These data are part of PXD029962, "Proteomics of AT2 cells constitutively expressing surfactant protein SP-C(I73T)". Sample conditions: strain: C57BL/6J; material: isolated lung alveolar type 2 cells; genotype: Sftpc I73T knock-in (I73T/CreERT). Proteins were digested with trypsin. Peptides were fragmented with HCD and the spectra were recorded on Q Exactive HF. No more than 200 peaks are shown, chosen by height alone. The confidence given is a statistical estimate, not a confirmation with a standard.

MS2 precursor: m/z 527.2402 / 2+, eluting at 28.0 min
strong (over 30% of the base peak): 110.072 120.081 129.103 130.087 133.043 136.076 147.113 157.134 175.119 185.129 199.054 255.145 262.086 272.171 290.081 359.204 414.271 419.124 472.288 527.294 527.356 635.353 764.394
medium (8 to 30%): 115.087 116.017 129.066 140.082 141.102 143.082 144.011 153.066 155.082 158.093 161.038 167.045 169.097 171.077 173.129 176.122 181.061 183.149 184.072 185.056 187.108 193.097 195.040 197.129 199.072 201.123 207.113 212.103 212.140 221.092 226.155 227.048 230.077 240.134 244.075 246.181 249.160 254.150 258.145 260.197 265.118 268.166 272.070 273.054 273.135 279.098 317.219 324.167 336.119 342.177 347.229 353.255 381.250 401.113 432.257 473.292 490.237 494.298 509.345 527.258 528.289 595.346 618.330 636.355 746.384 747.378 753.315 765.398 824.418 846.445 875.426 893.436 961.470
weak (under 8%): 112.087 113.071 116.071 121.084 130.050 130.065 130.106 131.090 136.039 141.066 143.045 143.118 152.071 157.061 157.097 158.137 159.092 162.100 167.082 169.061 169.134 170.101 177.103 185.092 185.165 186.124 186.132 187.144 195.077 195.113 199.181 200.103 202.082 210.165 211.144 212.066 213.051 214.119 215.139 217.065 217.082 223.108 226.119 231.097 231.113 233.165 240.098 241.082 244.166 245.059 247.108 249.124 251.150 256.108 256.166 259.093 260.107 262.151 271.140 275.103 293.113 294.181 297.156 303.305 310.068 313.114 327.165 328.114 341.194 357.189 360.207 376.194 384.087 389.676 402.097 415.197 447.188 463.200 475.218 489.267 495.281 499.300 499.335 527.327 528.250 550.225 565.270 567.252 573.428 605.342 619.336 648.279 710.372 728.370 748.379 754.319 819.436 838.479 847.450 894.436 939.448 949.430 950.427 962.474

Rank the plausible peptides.
C[+57.0215]EEYLSPR 0.99

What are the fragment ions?
immonium R-NH3	112.09
a1	133.04
immonium Y	136.08
y1-NH3	158.09
y1	175.12
y1 13C	176.12
y2-NH3	255.15
a2	262.09
b2-H2O	272.07
y2	272.17
b2	290.08
y3-H2O	341.19
y3-NH3	342.18
y3	359.20
y3 13C	360.21
b3-H2O	401.11
b3	419.12
y4	472.29
y4 13C	473.29
y5-NH3	618.33
y5-NH3 13C	619.34
y5	635.35
y5 13C	636.36
y6-H2O	746.38
y6	764.39
y6 13C	765.40
y7-H2O	875.43
y7	893.44
y7 13C	894.44

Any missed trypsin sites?
Count: 0.

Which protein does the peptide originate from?
Spermatogenesis-associated protein 6 (Spata6, Q3U6K5), residues 320 to 327.

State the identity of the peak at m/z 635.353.
The peak at m/z 635.353 comes from y5, that is, the last 5 residues (YLSPR), charge 1+.

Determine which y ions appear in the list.
y1, y2, y3, y4, y5, y6 and y7.